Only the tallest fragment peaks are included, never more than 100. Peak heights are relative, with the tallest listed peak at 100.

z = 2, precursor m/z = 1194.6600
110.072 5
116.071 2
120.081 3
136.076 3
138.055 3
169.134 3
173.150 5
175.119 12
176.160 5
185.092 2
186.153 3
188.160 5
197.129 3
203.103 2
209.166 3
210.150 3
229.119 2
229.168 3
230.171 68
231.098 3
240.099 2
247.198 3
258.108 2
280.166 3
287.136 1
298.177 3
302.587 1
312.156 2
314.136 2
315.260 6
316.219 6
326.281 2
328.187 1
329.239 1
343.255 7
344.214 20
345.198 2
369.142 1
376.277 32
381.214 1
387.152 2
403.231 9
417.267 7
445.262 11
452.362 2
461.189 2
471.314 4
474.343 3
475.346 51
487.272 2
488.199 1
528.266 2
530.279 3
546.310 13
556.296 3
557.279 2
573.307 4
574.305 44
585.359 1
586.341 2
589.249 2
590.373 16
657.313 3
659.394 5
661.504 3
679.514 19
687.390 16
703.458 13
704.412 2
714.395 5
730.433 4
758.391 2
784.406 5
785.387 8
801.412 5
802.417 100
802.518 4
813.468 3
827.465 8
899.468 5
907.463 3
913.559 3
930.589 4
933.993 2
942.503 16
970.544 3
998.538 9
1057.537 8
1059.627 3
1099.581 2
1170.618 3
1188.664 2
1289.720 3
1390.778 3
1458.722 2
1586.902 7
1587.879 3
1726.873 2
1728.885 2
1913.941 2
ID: (tmt)-NTELDPVTTEEQVLDVK(tmt)
Reliability: confident
Modified residues: a TMT 6/10/11-plex tag on the N-terminus and a TMT 6/10/11-plex tag on K17
Molecular formula: C98[13C]8H176N22[15N]2O37
Calculated mass: 2387.2837 Da
Mass error: +9.1 ppm
Bond coverage: 16 of 16
From protein: Mitofusin-2 (Mfn2, Q80U63)
Species: Mus musculus
Measured neutral mass: 2387.305 Da
Order not shown by the fragments: none
Peaks accounted for: 376.28 y1 +K(tmt) | 475.35 y2 +V | 590.37 y3 +D | 703.46 y4 +L | 802.52 y5 +V | 930.59 y6 +Q | 1059.63 y7 +E | 1188.66 y8 +E | 1289.72 y9 +T | 1390.78 y10 +T | 1586.90 y12 +PV | 344.21 b1 +(tmt)-N | 445.26 b2 +T | 574.31 b3 +E | 687.39 b4 +L | 802.42 b5 +D | 899.47 b6 +P | 998.54 b7 +V | 1099.58 b8 +T | 1458.72 b11 +TEE | 913.56 y6-NH3 | 556.30 b3-H2O | 557.28 b3-NH3 | 784.41 b5-H2O | 785.39 b5-NH3 | 316.22 a1 | 417.27 a2 | 546.31 a3 | 659.39 a4 | 970.54 a7 | 169.13 int. PV-CO | 185.09 int. TT-H2O | 197.13 int. PV | 203.10 int. TT | 229.12 int. LD | 231.10 int. TE | 240.10 int. EQ-H2O | 258.11 int. EQ | 280.17 int. PVT-H2O | 298.18 int. PVT | 312.16 int. DPV | 328.19 int. VLD | 369.14 int. EEQ-H2O | 387.15 int. EEQ | 461.19 int. TTEE | 488.20 int. TEEQ | 528.27 int. PVTTE | 657.31 int. PVTTEE | 230.17 intact tag

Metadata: Sample species: Mus musculus. Sample conditions: material: skeletal muscle. Digestion: trypsin. Data acquired on Q Exactive HF.